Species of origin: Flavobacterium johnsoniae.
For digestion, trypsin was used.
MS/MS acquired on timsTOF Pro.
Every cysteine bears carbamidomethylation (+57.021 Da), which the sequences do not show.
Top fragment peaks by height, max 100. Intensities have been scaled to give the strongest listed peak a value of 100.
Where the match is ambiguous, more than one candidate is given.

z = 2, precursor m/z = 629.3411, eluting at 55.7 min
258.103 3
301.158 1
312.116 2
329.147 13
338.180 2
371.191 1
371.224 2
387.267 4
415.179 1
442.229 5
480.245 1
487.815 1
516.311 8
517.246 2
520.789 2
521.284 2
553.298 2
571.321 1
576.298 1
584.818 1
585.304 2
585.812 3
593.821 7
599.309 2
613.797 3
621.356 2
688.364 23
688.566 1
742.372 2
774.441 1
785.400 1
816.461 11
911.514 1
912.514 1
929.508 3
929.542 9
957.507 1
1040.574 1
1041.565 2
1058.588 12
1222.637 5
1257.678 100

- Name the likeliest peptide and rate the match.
  1) AQELKGDELVR, 0.99

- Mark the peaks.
  1257.68: precursor, 688.36: y6, 329.15: b3, 1058.59: y9, 816.46: y7, 929.54: y8, 516.31: y4, 593.82: y10 2+, 442.23: b4, 387.27: y3, 521.28: y9-NH3 2+, 742.37: b7, 520.79: y9-H2O 2+, 585.30: y10-NH3 2+, 553.30: b5-NH3, 312.12: b3-NH3, 1041.57: y9-NH3, 371.19: int. QEL, 584.82: y10-H2O 2+, 415.18: int. GDEL, 912.51: y8-NH3, 1040.57: y9-H2O, 911.51: y8-H2O